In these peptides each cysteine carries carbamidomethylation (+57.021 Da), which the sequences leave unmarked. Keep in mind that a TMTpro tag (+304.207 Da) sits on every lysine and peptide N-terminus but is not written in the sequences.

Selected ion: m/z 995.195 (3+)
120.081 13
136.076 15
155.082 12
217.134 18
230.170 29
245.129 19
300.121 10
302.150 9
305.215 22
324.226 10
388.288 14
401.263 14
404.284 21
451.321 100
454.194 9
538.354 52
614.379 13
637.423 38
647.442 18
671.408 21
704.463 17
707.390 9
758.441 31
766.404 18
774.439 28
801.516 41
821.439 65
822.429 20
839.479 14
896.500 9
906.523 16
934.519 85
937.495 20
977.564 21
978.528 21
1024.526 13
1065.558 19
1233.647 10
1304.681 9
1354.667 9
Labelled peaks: 451.321 = y(1)+; 614.379 = y(2)+; 671.408 = y(3)+; 758.441 = y(4)+; 978.528 = y(6)+; 1065.558 = y(7)+; 404.284 = b(1)+; 707.390 = b(4)+; 821.439 = b(5)+; 934.519 = b(6)+; 1233.647 = b(9)+; 1304.681 = b(10)+; 906.523 = a(6)+; 155.082 = internal GP; 217.134 = internal PF-CO; 245.129 = internal PF; 300.121 = internal PSD; 302.150 = internal GPF; 120.081 = imm F; 136.076 = imm Y; 305.215 = intact tag
Leading candidate: VSESNLPSDATGPFVLSGYSGYK
Confidence in the match: 99%
Close rivals: none
Formula: C122[13C]14H209N27[15N]4O43
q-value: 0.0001
Protein: WD repeat-containing protein 91 (Wdr91, Q7TMQ7)
Position in protein: 641-663
Protein's organism: Mus musculus

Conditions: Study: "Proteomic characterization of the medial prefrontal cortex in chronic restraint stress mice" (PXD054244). Sample from Mus musculus. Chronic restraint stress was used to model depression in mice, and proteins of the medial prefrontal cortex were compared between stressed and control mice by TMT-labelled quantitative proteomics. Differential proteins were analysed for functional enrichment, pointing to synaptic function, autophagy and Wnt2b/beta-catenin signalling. Conditions of this sample: material: medial prefrontal cortex. Protease used: trypsin. Instrument for these spectra: Orbitrap Fusion Lumos.